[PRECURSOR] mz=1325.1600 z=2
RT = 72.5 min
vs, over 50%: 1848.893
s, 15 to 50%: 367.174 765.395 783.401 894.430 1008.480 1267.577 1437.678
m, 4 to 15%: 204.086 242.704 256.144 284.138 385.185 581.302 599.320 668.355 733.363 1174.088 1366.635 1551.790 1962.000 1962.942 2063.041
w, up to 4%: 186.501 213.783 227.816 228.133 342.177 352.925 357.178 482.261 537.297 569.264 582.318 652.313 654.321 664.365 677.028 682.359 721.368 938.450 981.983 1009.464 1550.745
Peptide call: TTTPWTLPSNLAVC(+57.02)VNPEMQYVK
ID confidence: confident, 99%
Mods: carbamidomethylation on C14 | Explained intensity: 71% | Bond coverage: 11 of 22 | Protein: Isoleucine--tRNA ligase, cytoplasmic (IARS1, P41252) | Location: 224-246 | Taxon: Homo sapiens | Precursor neutral mass: 2648.305 Da
Annotation: int. NL 228.133, int. PW-CO 256.144, int. PW 284.138, int. TPW-H2O 367.174, int. TPW 385.185, y4 537.297, b5-H2O 569.264, y5 668.355, int. PWTLPS 682.359, b7-H2O 783.401, y7 894.430, y8 1008.480, y10 1267.577, y11 1366.635, y12 1437.678, y13 1550.745, y16 1848.893, y17 1962.000, y18 2063.041

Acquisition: organism=Homo sapiens. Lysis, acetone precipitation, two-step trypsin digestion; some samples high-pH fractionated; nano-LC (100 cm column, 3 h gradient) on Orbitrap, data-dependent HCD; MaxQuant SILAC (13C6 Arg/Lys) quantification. Sample conditions: strain: HCA2-hTert; material: primary fibroblasts; genotype: ATG7 knockout; treatment: heavy SILAC labeling (13C6 Arg, 13C6 Lys); time: 2 days of labeling; medium: SILAC MEM with 15% dialyzed FBS; setting: confluent quiescent culture. Precursors were fragmented using HCD.